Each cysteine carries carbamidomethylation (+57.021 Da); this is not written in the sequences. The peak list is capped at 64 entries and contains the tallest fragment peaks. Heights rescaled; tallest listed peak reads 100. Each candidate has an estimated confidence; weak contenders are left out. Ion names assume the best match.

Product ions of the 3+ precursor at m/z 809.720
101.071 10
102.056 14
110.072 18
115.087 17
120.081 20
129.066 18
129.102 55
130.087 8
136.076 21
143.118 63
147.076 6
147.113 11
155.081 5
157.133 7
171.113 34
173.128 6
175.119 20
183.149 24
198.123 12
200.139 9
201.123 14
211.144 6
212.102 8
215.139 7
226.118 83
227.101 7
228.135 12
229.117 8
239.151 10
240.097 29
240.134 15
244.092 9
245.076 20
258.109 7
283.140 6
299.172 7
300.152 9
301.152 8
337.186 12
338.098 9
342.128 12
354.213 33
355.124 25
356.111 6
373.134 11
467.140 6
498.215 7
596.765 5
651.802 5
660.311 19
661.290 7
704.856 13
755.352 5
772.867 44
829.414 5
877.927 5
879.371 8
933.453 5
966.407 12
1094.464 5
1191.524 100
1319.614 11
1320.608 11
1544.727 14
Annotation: {"y9": 1191.524, "a2": 143.118, "y12²⁺": 772.867, "b2": 171.113, "int PQK": 354.213, "int EQD-H2O": 355.124, "imm Y": 136.076, "imm F": 120.081, "y1": 175.119, "y10²⁺": 660.311, "y12": 1544.727, "imm E": 102.056, "y7": 966.407, "int DEP": 342.128, "int EQD": 373.134, "y10 13C": 1320.608, "y10": 1319.614, "imm Q": 101.071, "b3": 300.152, "y6": 879.371, "y3": 498.215, "y14²⁺": 877.927, "y13²⁺": 829.414, "y10-NH3²⁺": 651.802, "y15-H2O²⁺": 933.453, "y8": 1094.464}
Rank 1: AVEQDEPIPQKPQSAFYYCR as its M+1 isotope
Confidence: 0.90
Competing matches: none
Bond coverage: 12 of 19 | Protein match: Ral GTPase-activating protein subunit alpha-1 (RALGAPA1, Q6GYQ0) | Position in protein: 1747-1766 | Species: Homo sapiens | Observed mass: 2426.138 Da (M+1 peak)

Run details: Organism: Homo sapiens. Sample details: strain: ZR-75-1; material: cultured breast cancer cells; health: breast carcinoma cell line; method: label-free LC-MS/MS, Q Exactive. For digestion, trypsin was used. The peptide ions were fragmented by HCD.